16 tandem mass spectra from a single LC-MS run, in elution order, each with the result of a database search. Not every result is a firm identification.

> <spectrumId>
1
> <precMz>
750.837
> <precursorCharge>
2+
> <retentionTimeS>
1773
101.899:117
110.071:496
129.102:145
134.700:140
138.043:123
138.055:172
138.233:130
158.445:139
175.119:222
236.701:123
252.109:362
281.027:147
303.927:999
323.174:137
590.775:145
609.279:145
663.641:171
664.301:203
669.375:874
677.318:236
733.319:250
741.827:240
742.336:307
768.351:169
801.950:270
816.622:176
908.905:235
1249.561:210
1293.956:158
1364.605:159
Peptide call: HNGSAELDGSAESAR
How sure: tentative
Runners-up: none in contention
Precursor neutral mass: 1499.659 Da
Annotation:
H immonium	110.071
y1	175.119
b2	252.109
y7	677.318
prec-H2O++	741.827
prec-NH3++	742.336
y13	1249.561

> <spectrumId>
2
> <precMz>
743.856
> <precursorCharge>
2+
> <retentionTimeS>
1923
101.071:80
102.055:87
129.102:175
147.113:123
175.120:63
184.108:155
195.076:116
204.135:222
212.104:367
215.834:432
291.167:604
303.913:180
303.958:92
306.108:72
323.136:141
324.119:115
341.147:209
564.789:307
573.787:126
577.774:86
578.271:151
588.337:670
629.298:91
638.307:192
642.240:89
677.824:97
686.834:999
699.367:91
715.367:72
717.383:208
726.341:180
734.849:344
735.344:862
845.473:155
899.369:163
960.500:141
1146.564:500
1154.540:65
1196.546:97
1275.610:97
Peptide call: NPEGEDKEPSISGK
How sure: firm
Runners-up: none in contention
Modifications: none
Elemental formula: C61H99N17O26
Backbone bonds with an ion: 10 of 13
Protein: Protein-glutamine gamma-glutamyltransferase E (Tgm3, Q08189)
Precursor neutral mass: 1485.697 Da
Order not fixed by the main ion series: G4-E5, P9-I11
Annotation:
E immonium	102.055
y1-H2O	129.102
y1	147.113
a2	184.108
b2-NH3	195.076
y2	204.135
b2	212.104
y3	291.167
b3-H2O	323.136
b3-NH3	324.119
b3	341.147
y11++	573.787
y6	588.337
y12-H2O++	629.298
y12++	638.307
b6	642.240
y13-H2O++	677.824
y13++	686.834
y7-H2O	699.367
y7	717.383
prec-H2O++	734.849
prec-NH3++	735.344
y8	845.473
b8	899.369
y9	960.500
y11	1146.564
b11	1196.546
y12	1275.610

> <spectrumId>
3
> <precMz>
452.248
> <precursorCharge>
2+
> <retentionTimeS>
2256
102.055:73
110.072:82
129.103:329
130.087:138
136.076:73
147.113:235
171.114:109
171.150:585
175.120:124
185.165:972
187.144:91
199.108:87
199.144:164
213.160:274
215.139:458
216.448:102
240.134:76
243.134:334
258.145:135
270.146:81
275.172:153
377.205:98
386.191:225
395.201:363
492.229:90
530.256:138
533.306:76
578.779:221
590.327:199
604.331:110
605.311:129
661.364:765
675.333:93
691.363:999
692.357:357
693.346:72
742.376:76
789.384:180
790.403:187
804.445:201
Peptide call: LEAGGSLTR
How sure: firm
Runners-up: none in contention
Modifications: none
Elemental formula: C37H66N12O14
Backbone bonds with an ion: 5 of 8
Protein: Integrin beta-4 (Itgb4, A2A863)
Precursor neutral mass: 902.481 Da
Order not fixed by the main ion series: G5-T8
Annotation:
E immonium	102.055
y1	175.120
a2	215.139
GSL-H2O internal	240.134
b2	243.134
GSL internal	258.145
y5	533.306
y6	590.327
y7	661.364
y8	790.403
Probably co-isolated: VVPTTDHIDTEK (3+), giving y1 147.113, b2 199.144, y3 377.205, y4 492.229, y5 605.311, y6 742.376

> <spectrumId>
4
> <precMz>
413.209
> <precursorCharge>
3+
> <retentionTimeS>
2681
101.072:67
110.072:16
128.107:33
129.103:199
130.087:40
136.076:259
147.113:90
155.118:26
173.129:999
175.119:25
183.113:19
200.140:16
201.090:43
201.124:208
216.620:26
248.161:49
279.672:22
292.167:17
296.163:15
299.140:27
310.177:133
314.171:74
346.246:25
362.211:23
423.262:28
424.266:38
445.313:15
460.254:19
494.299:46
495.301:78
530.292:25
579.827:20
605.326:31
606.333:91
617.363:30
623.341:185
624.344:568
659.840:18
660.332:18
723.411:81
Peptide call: YYGSYLKDTK
How sure: tentative
Runners-up: none in contention
Precursor neutral mass: 1236.605 Da
Annotation:
y1-H2O	129.103
y1-NH3	130.087
Y immonium	136.076
y1	147.113
y2	248.161
a2	299.140

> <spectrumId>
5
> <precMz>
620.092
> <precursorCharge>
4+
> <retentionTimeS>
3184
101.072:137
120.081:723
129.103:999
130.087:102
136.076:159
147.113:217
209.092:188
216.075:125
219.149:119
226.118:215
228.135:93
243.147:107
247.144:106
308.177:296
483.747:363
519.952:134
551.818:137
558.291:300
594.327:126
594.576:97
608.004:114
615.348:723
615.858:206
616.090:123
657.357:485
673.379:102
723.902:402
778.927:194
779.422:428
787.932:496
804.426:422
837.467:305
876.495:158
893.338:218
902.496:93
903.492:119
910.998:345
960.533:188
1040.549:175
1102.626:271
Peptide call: NKESVVFVQTDKPVYKPGQSVK
How sure: firm
Runners-up: none in contention
Modifications: none
Elemental formula: C112H181N29O34
Backbone bonds with an ion: 10 of 21
Precursor neutral mass: 2476.339 Da
Order not fixed by the main ion series: N1-K2, E3-V5, D11-K12, P13-K16, P17-V21
Annotation:
Q immonium	101.072
F immonium	120.081
y1-H2O	129.103
y1-NH3	130.087
Y immonium	136.076
y1	147.113
VF-CO internal	219.149
b2-NH3	226.118
VQ internal	228.135
b2	243.147
VF internal	247.144
y6++	308.177
y10++	551.818
b5	558.291
y6	615.348
b6	657.357
y12++	673.379
y13++	723.902
y14-H2O++	778.927
y14-NH3++	779.422
y14++	787.932
b7	804.426
y15++	837.467
y16-NH3++	902.496
b8	903.492
y16++	910.998
y17++	960.533
y10	1102.626

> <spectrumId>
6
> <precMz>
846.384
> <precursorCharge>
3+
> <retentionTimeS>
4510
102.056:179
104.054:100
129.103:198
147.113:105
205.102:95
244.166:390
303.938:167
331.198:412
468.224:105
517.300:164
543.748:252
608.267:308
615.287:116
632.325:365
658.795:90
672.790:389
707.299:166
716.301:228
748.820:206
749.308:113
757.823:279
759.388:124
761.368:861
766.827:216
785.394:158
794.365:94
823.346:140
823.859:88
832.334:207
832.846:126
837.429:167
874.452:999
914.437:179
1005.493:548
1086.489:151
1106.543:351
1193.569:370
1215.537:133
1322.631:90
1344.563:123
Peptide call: SKDHFGLEGDEESTMLEDSVSPK
How sure: firm
Runners-up: none in contention
Modifications: none
Elemental formula: C106H165N27O43S
Backbone bonds with an ion: 16 of 22
Protein: Talin-1 (Tln1, P26039)
Precursor neutral mass: 2536.130 Da
Order not fixed by the main ion series: S1-H4, G6-L7, G9-D10, S19-V20
Annotation:
E immonium	102.056
M immonium	104.054
y1-H2O	129.103
y1	147.113
y2	244.166
y3	331.198
b4	468.224
y5	517.300
b10++	543.748
b11++	608.267
b5	615.287
y6	632.325
b12++	672.790
b13-H2O++	707.299
b13++	716.301
b14-H2O++	757.823
y7	761.368
b14++	766.827
b7	785.394
b15-H2O++	823.346
y8	874.452
b8	914.437
y9	1005.493
b10	1086.489
y10	1106.543
y11	1193.569
b11	1215.537
y12	1322.631
b12	1344.563

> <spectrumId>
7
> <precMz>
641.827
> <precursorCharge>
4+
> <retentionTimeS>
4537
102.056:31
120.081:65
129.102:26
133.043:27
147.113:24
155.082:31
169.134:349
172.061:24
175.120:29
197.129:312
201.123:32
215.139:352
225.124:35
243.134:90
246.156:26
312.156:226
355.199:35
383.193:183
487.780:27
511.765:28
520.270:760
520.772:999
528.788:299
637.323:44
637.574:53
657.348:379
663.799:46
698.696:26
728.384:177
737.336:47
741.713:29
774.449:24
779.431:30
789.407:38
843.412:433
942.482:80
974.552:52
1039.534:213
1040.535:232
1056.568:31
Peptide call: QAAAEAVSERDTDFVSLQEELKK
How sure: tentative
Runners-up: none in contention
Precursor neutral mass: 2563.279 Da
Annotation:
E immonium	102.056
F immonium	120.081
y1-H2O	129.102
y1	147.113
y8++	487.780
prec-H2O++++	637.323
prec-NH3++++	637.574
b13-H2O++	663.799
y18+++	698.696
b14-H2O++	737.336
y19+++	741.713
y8	974.552
Probably co-isolated: EIPVDAPWQAR (2+), giving y1 175.120, b2 243.134, y2 246.156, y5 657.348, y6 728.384, y7 843.412, y8 942.482, y9 1039.534

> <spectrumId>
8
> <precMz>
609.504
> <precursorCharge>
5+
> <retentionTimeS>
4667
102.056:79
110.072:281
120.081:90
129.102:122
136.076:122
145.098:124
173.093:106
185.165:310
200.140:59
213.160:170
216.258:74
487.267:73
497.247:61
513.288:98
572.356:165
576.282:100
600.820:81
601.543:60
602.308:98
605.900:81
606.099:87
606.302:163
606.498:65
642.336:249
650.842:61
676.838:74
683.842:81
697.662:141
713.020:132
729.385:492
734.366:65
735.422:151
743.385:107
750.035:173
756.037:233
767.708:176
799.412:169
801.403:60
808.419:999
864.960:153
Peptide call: RLGWETPLHFDHSTYTETHYGQVLR
How sure: firm
Runners-up: none in contention
Modifications: none
Elemental formula: C138H199N39O40
Backbone bonds with an ion: 12 of 24
Protein: Myosin XVB (Myo15b, I7HPW8)
Precursor neutral mass: 3042.484 Da
Order not fixed by the main ion series: R1-W4, P7-L8, H9-D11, T16-E17, T18-H19, G21-R25
Annotation:
E immonium	102.056
H immonium	110.072
F immonium	120.081
Y immonium	136.076
y8++	487.267
b12+++	497.247
b4	513.288
y5	572.356
y10++	602.308
prec-H2O^5	605.900
prec-NH3^5	606.099
prec-NH3^5 iso1	606.302
prec-NH3^5 iso2	606.498
b5	642.336
b11++	676.838
y11++	683.842
y17+++	697.662
y12++	734.366
y6	735.422
b6	743.385
y19+++	767.708
y20+++	801.403

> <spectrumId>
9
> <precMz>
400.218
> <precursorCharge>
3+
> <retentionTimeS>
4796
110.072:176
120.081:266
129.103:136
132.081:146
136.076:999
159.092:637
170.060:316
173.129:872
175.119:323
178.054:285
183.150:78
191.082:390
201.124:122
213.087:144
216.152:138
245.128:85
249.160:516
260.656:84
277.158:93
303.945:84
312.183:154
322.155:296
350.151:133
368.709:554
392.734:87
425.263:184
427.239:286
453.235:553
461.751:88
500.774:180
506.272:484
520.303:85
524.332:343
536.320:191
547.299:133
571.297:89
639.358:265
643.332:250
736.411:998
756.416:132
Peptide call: IYWPDVIHR
How sure: firm
Runners-up: none in contention
Modifications: none
Elemental formula: C58H83N15O13
Backbone bonds with an ion: 6 of 8
Protein: Ribonuclease T2-B (Rnaset2b, C0HKG6)
Precursor neutral mass: 1197.632 Da
Order not fixed by the main ion series: I1-Y2, I7-H8
Annotation:
H immonium	110.072
Y immonium	136.076
W immonium	159.092
y1	175.119
PD internal	213.087
a2	249.160
b2	277.158
YW-CO internal	322.155
YW internal	350.151
y6++	368.709
y3	425.263
y7-NH3++	453.235
y7++	461.751
y4	524.332
y5	639.358
y6	736.411

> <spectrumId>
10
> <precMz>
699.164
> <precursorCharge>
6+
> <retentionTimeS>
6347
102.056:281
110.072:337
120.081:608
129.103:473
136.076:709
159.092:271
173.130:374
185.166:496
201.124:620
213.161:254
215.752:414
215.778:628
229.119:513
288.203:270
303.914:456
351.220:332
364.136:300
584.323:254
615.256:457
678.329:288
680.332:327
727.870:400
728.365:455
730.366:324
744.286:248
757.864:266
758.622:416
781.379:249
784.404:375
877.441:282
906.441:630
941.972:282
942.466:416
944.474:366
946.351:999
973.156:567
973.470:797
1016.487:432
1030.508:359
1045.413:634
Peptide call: RDDNNESDVVESLDEIYHTGTFAQIHEMQDLGDKLR
How sure: good
Runners-up: none in contention
Modifications: none
Elemental formula: C176H273N51O66S
Backbone bonds with an ion: 10 of 35
Protein: Lon protease homolog, mitochondrial (Lonp1, Q8CGK3)
Precursor neutral mass: 4188.940 Da
Order not fixed by the main ion series: R1-N5, S7-D8, V10-E11, S12-L13, D14-H18, T19-Q24, I25-D30, L31-K34, L35-R36
Annotation:
E immonium	102.056
H immonium	110.072
F immonium	120.081
Y immonium	136.076
SL-CO internal	173.130
SL internal	201.124
VE internal	229.119
y2	288.203
y6++	351.220
b6-NH3++	364.136
b5	615.256
y12++	727.870
y12++ iso1	728.365
b6	744.286
y23+++	906.441
y16-H2O++	942.466
b8	946.351
y25+++	973.156
y18++	1030.508
b9	1045.413

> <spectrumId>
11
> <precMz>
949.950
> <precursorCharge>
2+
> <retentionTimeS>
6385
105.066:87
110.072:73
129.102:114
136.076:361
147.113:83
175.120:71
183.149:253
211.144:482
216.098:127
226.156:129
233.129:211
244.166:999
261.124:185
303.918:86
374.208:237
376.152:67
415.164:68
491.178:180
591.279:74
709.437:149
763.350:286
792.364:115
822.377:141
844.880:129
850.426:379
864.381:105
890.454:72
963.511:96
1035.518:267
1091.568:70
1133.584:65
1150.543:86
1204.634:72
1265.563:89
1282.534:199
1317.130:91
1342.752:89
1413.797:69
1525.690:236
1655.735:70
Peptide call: LPYPYDDPFSLMTDPK
How sure: firm
Runners-up: none in contention
Modifications: none
Elemental formula: C89H127N17O27S
Backbone bonds with an ion: 8 of 15
Protein: Glutathione peroxidase 2 (Gpx2, Q9JHC0)
Precursor neutral mass: 1897.885 Da
Order not fixed by the main ion series: L1-P2, P4-Y5, P8-L11, M12-D14
Annotation:
y1-H2O	129.102
Y immonium	136.076
y1	147.113
a2	183.149
b2	211.144
y2-H2O	226.156
PY-CO internal	233.129
y2	244.166
PY internal	261.124
b3	374.208
PYD internal	376.152
PYDD internal	491.178
y5	591.279
y13++	763.350
y14++	844.880
b7	864.381
y9	1035.518
y10	1150.543
y11	1265.563
y13	1525.690
b14	1655.735

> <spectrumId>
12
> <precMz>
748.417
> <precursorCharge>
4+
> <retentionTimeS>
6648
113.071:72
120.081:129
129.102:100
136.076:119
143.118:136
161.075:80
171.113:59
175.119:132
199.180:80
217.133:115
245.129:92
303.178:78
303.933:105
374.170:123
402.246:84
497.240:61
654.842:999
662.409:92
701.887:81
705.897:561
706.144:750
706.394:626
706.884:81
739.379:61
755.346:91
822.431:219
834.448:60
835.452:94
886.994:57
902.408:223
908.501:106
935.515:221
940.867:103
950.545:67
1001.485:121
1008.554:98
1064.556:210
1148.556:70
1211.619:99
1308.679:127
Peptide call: GLPPTLLELHLDFNKISTVELEDLKR
How sure: tentative
Runners-up: none in contention
Precursor neutral mass: 2989.639 Da
Annotation:
F immonium	120.081
a2	143.118
b2	171.113
y1	175.119
y24++++	705.897
y24++++ iso1	706.144
y24++++ iso2	706.394
y23+++	908.501
y24+++	940.867
Probably co-isolated: GMPFELC[Carbamidomethyl]FLVQR (2+), giving y2 303.178, y3 402.246, y6 822.431, y7 935.515, y8 1064.556, y9 1211.619, y10 1308.679

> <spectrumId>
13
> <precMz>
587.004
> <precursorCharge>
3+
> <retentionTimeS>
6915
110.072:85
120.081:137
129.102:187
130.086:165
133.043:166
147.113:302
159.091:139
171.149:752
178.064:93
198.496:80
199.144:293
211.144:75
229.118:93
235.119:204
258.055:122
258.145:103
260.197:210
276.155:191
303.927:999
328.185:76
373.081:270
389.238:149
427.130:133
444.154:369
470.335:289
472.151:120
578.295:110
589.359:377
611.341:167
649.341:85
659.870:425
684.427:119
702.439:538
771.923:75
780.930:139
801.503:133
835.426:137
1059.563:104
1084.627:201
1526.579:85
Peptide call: VVELPHWEWLPLLK
How sure: firm
Runners-up: none in contention
Modifications: none
Elemental formula: C88H131N19O19
Backbone bonds with an ion: 8 of 13
Protein: FAST kinase domain-containing protein 5, mitochondrial (Fastkd5, Q7TMV3)
Precursor neutral mass: 1757.990 Da
Order not fixed by the main ion series: W7-L10, P11-L12
Annotation:
H immonium	110.072
y1-H2O	129.102
y1-NH3	130.086
y1	147.113
W immonium	159.091
a2	171.149
b2	199.144
y2	260.197
b3	328.185
y4	470.335
y9++	611.341
y10++	659.870
y12-H2O++	771.923
y12++	780.930
y8	1084.627

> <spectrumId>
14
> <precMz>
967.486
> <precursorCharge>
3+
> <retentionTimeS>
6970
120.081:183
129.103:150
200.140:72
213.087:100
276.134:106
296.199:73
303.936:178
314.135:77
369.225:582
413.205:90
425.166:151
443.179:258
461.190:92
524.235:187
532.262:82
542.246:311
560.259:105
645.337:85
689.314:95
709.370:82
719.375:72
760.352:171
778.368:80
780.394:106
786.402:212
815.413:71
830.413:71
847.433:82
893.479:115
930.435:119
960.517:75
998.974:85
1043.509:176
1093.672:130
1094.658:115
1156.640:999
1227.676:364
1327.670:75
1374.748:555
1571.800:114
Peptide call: AKYWELIYEDC[Carbamidomethyl]MDLIAKLPC[Carbamidomethyl]VAAK
How sure: tentative
Runners-up: none in contention
Precursor neutral mass: 2899.436 Da
Annotation:
y1-H2O	129.103
b2	200.140
b4-NH3	532.262
y6	645.337
y14-H2O++	786.402
y17++	998.974
y14-H2O	1571.800
Probably co-isolated: ETETVFAPVIQAGMEALK (2+), giving b4 461.190, b5 560.259, y7 719.375, y8 847.433, y9 960.517, y11 1156.640, y12 1227.676, y13 1374.748

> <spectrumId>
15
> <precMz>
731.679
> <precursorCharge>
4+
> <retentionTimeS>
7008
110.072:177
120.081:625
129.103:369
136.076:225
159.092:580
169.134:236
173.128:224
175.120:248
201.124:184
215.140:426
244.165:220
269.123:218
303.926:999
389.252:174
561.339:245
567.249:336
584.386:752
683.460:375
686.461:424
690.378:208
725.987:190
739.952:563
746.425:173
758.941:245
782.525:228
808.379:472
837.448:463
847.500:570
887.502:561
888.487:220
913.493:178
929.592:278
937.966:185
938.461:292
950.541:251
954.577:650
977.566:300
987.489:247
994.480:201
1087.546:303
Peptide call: KIIFALPGNPVSAVVTC[Carbamidomethyl]NLFVVPALRK
How sure: good
Runners-up: none in contention
Modifications: carbamidomethylation on C17
Elemental formula: C137H227N35O33S
Backbone bonds with an ion: 8 of 26
Protein: Gephyrin (Gphn, Q8BUV3)
Precursor neutral mass: 2922.687 Da
Order not fixed by the main ion series: K1-L6, P7-N9, P10-V11, S12-V14, V15-L19, P23-K27
Annotation:
F immonium	120.081
y1-H2O	129.103
b3-H2O++	169.134
PGN internal	269.123
y5	584.386
y6	683.460
b6	686.461
y13++	758.941
y7	782.525
y16++	887.502
y8	929.592
b9	954.577

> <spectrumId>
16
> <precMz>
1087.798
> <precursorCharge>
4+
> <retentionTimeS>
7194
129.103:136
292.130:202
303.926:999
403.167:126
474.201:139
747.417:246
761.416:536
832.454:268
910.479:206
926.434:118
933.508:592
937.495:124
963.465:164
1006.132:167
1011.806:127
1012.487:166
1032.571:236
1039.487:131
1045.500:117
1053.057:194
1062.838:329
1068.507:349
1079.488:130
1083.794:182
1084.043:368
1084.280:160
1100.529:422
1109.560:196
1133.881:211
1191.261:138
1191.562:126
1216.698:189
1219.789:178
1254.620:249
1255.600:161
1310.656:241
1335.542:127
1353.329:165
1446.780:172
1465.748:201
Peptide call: QYQAAYEQELKDDLKGDLSGHFEHVMVALVTAPALFDAK
How sure: tentative
Runners-up: none in contention
Precursor neutral mass: 4347.163 Da
Annotation:
y1-H2O	129.103
b2	292.130
b3-NH3	403.167
b4-NH3	474.201
y7	761.416
y8	832.454
y9	933.508
b26+++	1011.806
y10	1032.571
b28+++	1068.507
y12	1216.698
y24-NH3++	1254.620
y14	1446.780

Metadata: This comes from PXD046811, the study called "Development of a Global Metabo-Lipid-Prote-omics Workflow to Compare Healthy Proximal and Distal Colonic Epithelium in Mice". In terms of species, the sample is from Mus musculus. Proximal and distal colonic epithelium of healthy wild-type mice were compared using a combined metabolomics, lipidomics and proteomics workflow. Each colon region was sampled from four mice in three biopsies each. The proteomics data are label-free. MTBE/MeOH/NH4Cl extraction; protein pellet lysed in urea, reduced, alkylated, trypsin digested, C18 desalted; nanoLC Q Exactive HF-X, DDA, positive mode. Experimental condition: genotype: wild type; health: healthy. Digestion of the proteins employed trypsin. Recorded with HCD fragmentation (instrument: Q Exactive HF-X).